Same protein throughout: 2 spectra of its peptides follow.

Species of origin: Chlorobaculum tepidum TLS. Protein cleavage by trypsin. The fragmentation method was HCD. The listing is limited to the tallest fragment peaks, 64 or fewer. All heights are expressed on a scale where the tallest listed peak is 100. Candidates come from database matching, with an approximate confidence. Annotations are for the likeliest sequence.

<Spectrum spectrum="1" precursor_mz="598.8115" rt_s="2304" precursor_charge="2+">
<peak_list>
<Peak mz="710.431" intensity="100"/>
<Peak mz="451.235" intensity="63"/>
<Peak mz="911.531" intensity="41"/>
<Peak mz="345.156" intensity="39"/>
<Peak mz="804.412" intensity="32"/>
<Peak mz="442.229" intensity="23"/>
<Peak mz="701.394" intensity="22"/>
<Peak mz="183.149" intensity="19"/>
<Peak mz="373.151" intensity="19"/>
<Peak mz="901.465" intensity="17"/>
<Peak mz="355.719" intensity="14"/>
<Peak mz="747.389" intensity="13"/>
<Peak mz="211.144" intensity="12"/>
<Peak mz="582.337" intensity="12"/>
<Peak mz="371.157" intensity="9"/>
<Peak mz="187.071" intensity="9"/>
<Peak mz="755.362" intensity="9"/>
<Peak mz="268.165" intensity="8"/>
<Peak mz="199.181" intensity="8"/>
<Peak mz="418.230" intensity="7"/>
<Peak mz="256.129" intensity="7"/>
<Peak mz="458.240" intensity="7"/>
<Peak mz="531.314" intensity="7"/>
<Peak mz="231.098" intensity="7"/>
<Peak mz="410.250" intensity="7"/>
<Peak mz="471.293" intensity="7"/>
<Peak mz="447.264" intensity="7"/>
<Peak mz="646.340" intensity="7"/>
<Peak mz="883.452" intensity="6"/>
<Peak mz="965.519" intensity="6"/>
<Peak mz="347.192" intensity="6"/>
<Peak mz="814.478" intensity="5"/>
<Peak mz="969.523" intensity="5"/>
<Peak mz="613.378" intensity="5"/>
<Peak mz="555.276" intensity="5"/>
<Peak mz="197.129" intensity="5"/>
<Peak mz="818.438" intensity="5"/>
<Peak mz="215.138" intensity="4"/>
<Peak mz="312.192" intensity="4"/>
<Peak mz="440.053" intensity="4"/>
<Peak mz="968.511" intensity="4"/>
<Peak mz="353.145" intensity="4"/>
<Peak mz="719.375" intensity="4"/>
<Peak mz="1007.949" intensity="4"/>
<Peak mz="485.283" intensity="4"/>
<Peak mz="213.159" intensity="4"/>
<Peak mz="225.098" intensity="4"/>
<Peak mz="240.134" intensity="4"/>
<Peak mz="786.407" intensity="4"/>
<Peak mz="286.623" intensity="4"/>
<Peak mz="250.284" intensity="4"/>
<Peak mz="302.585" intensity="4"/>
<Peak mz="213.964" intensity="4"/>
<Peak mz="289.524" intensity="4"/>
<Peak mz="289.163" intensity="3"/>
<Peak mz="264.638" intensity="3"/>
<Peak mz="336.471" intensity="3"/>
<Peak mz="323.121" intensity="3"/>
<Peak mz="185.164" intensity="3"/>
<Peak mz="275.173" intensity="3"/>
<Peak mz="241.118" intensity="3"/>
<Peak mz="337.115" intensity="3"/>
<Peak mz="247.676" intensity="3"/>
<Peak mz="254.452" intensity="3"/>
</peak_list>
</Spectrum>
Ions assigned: [(197.129, "a2"), (256.129, "int. PGT"), (268.165, "a3"), (347.192, "y3"), (371.157, "int. PGTD"), (418.230, "y4"), (442.229, "y9-H2O++"), (451.235, "y9++"), (531.314, "y5"), (555.276, "int. PGTDLA"), (646.340, "y6"), (747.389, "y7"), (786.407, "y8-H2O"), (804.412, "y8"), (883.452, "y9-H2O"), (901.465, "y9")]
Call: [Gln->pyro-Glu]-QLAPGTDLAAEK [99%]

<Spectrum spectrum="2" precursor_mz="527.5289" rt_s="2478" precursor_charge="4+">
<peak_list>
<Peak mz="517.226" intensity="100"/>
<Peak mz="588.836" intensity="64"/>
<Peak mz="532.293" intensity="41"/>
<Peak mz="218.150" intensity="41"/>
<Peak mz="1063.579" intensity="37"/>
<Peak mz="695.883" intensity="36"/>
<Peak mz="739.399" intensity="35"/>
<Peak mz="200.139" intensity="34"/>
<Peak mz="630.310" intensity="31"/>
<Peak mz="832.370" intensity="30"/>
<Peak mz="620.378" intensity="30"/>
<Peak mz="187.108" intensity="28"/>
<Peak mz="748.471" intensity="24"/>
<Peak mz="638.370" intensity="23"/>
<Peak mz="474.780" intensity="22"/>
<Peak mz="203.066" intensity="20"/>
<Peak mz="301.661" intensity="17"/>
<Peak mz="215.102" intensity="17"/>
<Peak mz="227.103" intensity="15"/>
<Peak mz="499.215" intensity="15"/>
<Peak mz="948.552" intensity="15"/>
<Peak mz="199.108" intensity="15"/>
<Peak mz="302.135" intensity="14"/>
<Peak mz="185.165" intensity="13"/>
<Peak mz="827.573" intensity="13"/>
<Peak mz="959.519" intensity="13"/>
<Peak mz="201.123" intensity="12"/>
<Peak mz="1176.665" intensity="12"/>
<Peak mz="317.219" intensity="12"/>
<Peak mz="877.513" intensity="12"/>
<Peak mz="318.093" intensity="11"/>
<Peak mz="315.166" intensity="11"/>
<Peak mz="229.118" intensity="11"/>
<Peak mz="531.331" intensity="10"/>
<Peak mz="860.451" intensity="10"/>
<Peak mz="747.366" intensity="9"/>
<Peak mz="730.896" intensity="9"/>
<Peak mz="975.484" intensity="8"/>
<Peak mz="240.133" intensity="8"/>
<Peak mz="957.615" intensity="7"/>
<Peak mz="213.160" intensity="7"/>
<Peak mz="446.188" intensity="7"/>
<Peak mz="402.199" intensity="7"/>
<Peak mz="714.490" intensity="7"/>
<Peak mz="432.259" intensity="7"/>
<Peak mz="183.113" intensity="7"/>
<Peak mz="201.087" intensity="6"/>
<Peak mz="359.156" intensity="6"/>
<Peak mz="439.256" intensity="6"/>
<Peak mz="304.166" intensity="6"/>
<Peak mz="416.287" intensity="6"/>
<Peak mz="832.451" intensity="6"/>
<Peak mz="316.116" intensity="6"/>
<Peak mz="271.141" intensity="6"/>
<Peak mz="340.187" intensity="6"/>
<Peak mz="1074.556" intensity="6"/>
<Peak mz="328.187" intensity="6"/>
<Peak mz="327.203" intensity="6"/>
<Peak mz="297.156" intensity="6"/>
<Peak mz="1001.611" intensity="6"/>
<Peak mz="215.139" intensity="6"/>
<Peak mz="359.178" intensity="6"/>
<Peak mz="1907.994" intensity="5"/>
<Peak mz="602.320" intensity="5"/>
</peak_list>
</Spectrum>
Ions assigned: [(183.113, "b2-NH3"), (185.165, "int. VL-CO"), (187.108, "int. DV-CO"), (200.139, "b2"), (201.087, "int. AE"), (201.123, "y2-NH3"), (203.066, "int. DS"), (213.160, "int. VL"), (215.102, "int. DV"), (218.150, "y2"), (229.118, "int. DI"), (297.156, "b3-H2O"), (302.135, "int. SDV"), (304.166, "int. GFV"), (315.166, "b3"), (316.116, "int. DAE"), (317.219, "y3"), (318.093, "int. DSD"), (328.187, "int. DVL"), (359.178, "b7++"), (402.199, "b4"), (416.287, "y4"), (432.259, "int. KGFV"), (439.256, "y8++"), (446.188, "int. KDSD"), (474.780, "y9++"), (499.215, "b5-H2O"), (517.226, "b5"), (532.293, "y10++"), (588.836, "y11++"), (620.378, "y6"), (630.310, "b6"), (638.370, "y12++"), (695.883, "y13++"), (739.399, "y14++"), (748.471, "y7"), (832.370, "b8"), (877.513, "y8"), (948.552, "y9"), (1063.579, "y10"), (1176.665, "y11")]
Call: AKDSDISDVLDAEKGFVVAK [99%]

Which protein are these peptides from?
Peptidyl-prolyl cis-trans isomerase, PpiC-type (CT0203, Q8KFW7).

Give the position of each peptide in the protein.
AKDSDISDVLDAEKGFVVAK (524-543), QLAPGTDLAAEK (656-667).

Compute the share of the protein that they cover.
Together they cover 32 out of 700 residues (5%).